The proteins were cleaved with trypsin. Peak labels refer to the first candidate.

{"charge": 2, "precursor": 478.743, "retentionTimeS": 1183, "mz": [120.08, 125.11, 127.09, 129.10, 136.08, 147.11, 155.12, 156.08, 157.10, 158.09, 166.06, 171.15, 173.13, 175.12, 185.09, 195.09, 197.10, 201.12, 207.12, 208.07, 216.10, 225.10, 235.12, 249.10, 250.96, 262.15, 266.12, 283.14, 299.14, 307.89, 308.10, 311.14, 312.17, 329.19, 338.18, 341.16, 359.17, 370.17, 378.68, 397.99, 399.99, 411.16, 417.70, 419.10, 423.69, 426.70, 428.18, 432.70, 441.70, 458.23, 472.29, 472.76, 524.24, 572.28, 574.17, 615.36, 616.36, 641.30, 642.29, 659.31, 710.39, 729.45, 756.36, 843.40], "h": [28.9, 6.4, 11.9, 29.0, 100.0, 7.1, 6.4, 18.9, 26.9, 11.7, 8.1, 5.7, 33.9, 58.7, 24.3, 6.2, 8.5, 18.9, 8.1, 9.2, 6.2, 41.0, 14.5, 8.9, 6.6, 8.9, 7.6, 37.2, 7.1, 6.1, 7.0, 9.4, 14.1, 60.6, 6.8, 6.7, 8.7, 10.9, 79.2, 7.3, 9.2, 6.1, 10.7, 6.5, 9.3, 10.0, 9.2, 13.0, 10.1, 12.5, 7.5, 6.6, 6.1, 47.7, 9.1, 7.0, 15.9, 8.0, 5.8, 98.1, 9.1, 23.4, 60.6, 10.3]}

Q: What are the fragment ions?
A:
175.12: y1 +R
329.19: y3 +PG
458.23: y4 +E
572.28: y5 +N
659.31: y6 +S
756.36: y7 +P
378.68: y7^2
843.40: y8 +S
201.12: b2 +LS
158.09: y1-NH3
312.17: y3-NH3
641.30: y6-H2O
642.29: y6-NH3
370.17: y7-NH3^2
173.13: a2
157.10: internal SP-CO
185.09: internal SP
299.14: internal PSN
428.18: internal PSNE

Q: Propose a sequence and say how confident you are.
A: LSPSNEPGR
Confidence: almost certain, 99%
Lower-ranked matches: n/a